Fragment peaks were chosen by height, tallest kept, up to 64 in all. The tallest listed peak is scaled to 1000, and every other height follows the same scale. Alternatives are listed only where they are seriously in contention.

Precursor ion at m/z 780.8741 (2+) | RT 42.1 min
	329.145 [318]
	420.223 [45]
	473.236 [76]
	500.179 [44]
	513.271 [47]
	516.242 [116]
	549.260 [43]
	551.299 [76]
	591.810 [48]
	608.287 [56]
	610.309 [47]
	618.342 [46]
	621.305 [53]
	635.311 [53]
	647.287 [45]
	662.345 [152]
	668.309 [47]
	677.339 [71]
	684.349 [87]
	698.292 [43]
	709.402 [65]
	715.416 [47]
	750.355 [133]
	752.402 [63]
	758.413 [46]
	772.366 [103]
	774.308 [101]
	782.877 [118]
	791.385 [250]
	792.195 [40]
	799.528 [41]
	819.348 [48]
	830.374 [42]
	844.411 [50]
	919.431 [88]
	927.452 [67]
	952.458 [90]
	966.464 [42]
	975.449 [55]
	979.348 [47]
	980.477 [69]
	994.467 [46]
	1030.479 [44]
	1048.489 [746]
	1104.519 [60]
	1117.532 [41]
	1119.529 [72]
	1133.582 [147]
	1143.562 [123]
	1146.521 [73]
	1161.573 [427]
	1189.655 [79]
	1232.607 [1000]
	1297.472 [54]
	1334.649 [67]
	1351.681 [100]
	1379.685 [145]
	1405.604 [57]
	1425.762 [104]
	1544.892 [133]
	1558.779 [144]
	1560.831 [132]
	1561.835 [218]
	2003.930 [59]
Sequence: KQYELEQELAFY
Match confidence: 99%
Modifications: none
Chemical formula: C73H105N15O23
Explained intensity: 56%
Bond coverage: 9 of 11
Taxon: Homo sapiens
Precursor neutral mass: 1559.734 Da
Stretches of unproven order: K1-Y3
Ions assigned: 329.145 is y2 | 420.223 is b3 | 513.271 is y4 | 516.242 is b8-17^2 | 549.260 is b4 | 608.287 is b10-17^2 | 662.345 is b5 | 772.366 is parent-17^2 | 791.385 is b6 | 919.431 is b7 | 994.467 is y8-18 | 1030.479 is b8-18 | 1048.489 is b8 | 1133.582 is a9 | 1143.562 is b9-18 | 1161.573 is b9 | 1232.607 is b10 | 1351.681 is a11 | 1379.685 is b11

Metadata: Taxonomy: Homo sapiens. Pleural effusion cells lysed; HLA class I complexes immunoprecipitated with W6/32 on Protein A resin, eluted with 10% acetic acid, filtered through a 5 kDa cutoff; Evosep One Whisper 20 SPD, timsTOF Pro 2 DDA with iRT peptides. The spectra come from peptides that were not subjected to protease digestion. Spectra were acquired on Bruker Daltonics timsTOF series.